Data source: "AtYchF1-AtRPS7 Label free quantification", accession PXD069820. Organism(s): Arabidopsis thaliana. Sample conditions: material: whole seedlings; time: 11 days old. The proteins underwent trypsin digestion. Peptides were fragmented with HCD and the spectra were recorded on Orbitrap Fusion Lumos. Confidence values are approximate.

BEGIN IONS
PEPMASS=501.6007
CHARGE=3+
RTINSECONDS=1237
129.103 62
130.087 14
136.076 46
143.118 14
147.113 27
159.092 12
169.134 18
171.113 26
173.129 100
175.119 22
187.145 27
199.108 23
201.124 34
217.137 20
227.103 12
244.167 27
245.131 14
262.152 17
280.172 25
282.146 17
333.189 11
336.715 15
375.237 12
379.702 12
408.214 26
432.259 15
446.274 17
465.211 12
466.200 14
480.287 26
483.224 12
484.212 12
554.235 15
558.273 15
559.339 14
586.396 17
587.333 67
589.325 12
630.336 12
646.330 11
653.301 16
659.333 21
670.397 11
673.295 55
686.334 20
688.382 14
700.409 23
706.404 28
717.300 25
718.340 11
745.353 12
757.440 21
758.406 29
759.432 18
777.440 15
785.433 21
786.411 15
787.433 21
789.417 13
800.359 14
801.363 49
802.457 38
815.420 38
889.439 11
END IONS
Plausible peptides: {"IRPGYTPEDEVVK": "confident"}
PTMs: none; Formula: C67H107N17O22; Theoretical neutral mass: 1501.7777 Da; Precursor mass error: +1.7 ppm; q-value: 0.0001; Observed mass: 1501.780 Da; Order not shown by the fragments: I1-Y5, D9-E10
Assignments:
* 173.129 = y(3)^2
* 587.333 = b(5)
* 129.103 = y(1)-H2O
* 136.076 = immonium Y
* 815.420 = y(7)
* 147.113 = y(1)
* 408.214 = y(7)^2
* 175.119 = b(3)-H2O^2
* 785.433 = b(7)
* 757.440 = a(7)
* 130.087 = y(1)-NH3
* 559.339 = a(5)
* 688.382 = b(6)
* 589.325 = y(5)